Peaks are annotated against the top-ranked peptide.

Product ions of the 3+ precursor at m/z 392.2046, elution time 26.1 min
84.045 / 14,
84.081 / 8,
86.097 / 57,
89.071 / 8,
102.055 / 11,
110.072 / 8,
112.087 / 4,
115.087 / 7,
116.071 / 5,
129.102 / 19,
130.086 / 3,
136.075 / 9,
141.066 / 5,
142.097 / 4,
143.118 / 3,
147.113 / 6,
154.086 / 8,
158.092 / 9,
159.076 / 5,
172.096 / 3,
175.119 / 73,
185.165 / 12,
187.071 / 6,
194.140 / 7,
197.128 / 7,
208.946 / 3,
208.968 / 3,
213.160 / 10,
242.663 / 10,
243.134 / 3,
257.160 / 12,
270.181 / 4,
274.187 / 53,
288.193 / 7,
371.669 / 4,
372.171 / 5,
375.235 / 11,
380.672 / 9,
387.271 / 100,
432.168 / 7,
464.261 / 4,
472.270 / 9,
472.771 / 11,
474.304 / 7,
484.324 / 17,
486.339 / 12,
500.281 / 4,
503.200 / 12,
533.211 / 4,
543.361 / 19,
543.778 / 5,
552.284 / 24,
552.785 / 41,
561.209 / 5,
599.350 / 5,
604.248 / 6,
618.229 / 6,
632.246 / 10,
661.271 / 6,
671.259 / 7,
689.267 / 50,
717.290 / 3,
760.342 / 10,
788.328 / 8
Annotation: 175.119 y1 | 274.187 y2 | 387.271 y3 | 194.140 y3++ | 486.339 y4 | 543.361 y5 | 472.270 y8++ | 552.284 y9++ | 503.200 b4 | 632.246 b5 | 689.267 b6 | 788.328 b7 | 158.092 y1-NH3 | 257.160 y2-NH3 | 671.259 b6-H2O | 604.248 a5 | 661.271 a6 | 760.342 a7 | 159.076 int EG-CO | 185.165 int VI-CO | 187.071 int EG | 213.160 int VI | 270.181 int GVI | 432.168 int C[Carbamidomethyl]RD | 561.209 int C[Carbamidomethyl]RDE | 84.045 imm(E-H2O) | 86.097 imm(L/I) | 102.055 imm(E) | 112.087 imm(R-NH3)
Top hit: AC[Carbamidomethyl]RDEGVIVR
P(correct): 99%
Not ruled out: none
Modifications: carbamidomethylation on C2
Monoisotopic mass: 1173.5924 Da
Mass error: -0.4 ppm
Intensity explained: 68%
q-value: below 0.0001
Source protein: Adenosylmethionine-8-amino-7-oxononanoate transaminase (RAM_40360, A0A9R0UCZ0)
Observed mass: 1173.592 Da

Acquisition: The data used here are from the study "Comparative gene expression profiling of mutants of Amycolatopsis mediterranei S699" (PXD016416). Material from Amycolatopsis mediterranei S699 was analysed. Protein digestion was performed with trypsin. The mass spectrometer used for acquisition was Q Exactive.